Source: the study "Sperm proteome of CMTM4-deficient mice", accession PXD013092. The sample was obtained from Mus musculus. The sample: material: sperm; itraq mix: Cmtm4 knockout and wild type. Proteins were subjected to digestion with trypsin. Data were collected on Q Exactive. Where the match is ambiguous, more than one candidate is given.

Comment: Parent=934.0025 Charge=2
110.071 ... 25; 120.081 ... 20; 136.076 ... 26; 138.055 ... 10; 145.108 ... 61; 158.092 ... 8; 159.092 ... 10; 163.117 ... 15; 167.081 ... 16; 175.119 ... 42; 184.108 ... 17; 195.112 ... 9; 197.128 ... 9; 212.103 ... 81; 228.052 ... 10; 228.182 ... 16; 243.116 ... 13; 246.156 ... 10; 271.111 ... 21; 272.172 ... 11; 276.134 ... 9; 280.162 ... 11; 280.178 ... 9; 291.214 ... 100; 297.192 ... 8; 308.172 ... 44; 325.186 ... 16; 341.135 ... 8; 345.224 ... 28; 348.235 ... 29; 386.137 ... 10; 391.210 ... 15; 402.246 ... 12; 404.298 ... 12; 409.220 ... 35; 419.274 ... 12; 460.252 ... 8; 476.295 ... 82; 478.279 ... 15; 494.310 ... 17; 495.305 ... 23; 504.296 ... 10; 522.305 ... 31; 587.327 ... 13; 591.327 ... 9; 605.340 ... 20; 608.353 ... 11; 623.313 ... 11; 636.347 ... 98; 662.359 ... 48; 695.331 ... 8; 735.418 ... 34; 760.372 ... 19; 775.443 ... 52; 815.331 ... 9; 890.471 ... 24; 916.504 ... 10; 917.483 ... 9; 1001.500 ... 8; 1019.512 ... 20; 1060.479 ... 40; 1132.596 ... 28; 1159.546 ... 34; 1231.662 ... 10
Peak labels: y1 at 291.214, y2 at 419.274, y3 at 476.295, y4 at 605.340, y5 at 662.359, y6 at 775.443, y7 at 890.471, y8 at 1019.512, y9 at 1132.596, y10 at 1231.662, b1 at 308.172, b2 at 409.220, b3 at 522.305, b4 at 636.347, b5 at 735.418, y2-17 at 402.246, y4-18 at 587.327, y8-18 at 1001.500, b2-18 at 391.210, b3-18 at 504.296, a1 at 280.178, a3 at 494.310, a4 at 608.353, imm(Y) at 136.076, tag ion at 145.108
Sequences that fit:
1) (itraq4)-YTLNVLEDLGEGQK(itraq4) [very strong, 99%]
Molecular formula: C77[13C]6H135N19[15N]2O27
Monoisotopic mass: 1865.9978 Da
Share of listed intensity explained: 55%
Bond coverage: 13 of 13
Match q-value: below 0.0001
From protein: Plastin-3 (Pls3, Q99K51)
Position in protein: 505-518
Organism: Mus musculus
Measured neutral mass: 1865.990 Da